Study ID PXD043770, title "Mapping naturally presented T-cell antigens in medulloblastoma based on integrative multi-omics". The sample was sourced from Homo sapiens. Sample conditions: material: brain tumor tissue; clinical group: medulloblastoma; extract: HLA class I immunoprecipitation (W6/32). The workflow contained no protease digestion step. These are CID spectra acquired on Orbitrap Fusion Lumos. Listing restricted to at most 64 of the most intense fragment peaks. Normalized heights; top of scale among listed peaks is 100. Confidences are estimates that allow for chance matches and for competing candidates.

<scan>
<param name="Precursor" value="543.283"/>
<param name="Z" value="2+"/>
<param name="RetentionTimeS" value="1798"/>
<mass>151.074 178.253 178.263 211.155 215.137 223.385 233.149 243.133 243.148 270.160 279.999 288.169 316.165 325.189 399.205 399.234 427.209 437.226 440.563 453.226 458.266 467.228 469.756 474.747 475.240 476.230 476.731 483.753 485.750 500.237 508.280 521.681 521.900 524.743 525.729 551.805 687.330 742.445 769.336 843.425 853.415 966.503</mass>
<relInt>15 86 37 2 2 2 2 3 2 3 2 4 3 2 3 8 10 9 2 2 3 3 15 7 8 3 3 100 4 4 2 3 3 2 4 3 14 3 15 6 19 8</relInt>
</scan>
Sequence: LERPGGNEIT (confident)
Modifications: none | Chemical formula: C45H76N14O17 | Matched intensity: 44% | Observed mass: 1084.551 Da
Identified fragments: 215.14 [a2], 233.15 [y2], 243.13 [b2], 399.23 [b3], 427.21 [b8(2+)], 474.75 [b9-H2O(2+)], 475.24 [b9-NH3(2+)], 476.23 [y4], 483.75 [b9(2+)], 687.33 [y7], 843.43 [y8], 853.42 [b8], 966.50 [b9]